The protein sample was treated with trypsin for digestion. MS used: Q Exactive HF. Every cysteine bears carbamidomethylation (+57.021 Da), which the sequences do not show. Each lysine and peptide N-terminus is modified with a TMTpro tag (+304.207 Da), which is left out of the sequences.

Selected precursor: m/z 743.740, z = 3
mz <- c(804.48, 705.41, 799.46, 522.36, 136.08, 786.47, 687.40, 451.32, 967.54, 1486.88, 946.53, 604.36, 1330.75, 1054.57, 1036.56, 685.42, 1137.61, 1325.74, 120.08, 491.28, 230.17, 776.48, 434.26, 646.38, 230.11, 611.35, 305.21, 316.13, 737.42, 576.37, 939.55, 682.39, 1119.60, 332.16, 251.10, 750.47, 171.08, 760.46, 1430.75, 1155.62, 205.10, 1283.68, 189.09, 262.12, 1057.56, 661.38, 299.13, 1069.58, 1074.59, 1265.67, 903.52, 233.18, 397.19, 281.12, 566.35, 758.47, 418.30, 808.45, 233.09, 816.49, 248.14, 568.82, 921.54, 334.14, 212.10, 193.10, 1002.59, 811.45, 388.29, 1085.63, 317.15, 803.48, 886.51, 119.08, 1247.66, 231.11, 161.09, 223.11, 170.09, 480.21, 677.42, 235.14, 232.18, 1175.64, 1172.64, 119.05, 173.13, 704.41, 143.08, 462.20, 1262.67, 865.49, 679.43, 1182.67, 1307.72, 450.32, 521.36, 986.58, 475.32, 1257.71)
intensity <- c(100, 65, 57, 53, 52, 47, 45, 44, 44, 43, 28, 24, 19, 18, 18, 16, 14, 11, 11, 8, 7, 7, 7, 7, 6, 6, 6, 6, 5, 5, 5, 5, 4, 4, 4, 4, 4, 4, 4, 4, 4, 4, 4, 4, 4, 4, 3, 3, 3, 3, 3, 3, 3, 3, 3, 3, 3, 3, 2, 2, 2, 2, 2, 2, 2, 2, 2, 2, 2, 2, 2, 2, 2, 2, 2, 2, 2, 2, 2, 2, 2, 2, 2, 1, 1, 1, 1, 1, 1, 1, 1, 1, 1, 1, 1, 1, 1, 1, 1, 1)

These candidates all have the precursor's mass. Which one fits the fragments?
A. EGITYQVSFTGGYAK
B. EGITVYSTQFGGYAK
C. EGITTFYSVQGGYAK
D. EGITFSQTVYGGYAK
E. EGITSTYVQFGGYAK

Candidate B: EGITVYSTQFGGYAK. Ion types: b and y; matched: 9 for A, 18 for B, 9 for C, 9 for D and 13 for E.

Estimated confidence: 99%
Peak annotations: y1 (451.32), y2 (522.36), y3 (685.42), y5 (799.46), y6 (946.53), y7 (1074.59), y8 (1175.64), y9 (1262.67), b1 (434.26), b2 (491.28), b3 (604.36), b4 (705.41), b5 (804.48), b6 (967.54), b7 (1054.57), b8 (1155.62), b9 (1283.68), b10 (1430.75), y7-17 (1057.56), b4-18 (687.40), b5-18 (786.47), b7-18 (1036.56), b8-18 (1137.61), b9-18 (1265.67), a3 (576.37), a4 (677.42), a5 (776.48), a6 (939.55), int ST-28 (161.09), int ST-18 (171.08), int ST (189.09), int FG (205.10), int TQ-18 (212.10), int YS-28 (223.11), int TQ (230.11), int YS-18 (233.09), int YS (251.10), int FGG (262.12), int STQ-18 (299.13), int STQ (317.15), int YSTQ (480.21), immonium F (120.08), immonium Y (136.08), cleaved tag (305.21)
Probable co-eluting peptide: VNQIGSVTEAIQACK, charge 3, m/z 742.75; its peaks: y2 (611.35), b3 (646.38), y3 (682.39), b5 (816.49), b6 (903.52), b7 (1002.59)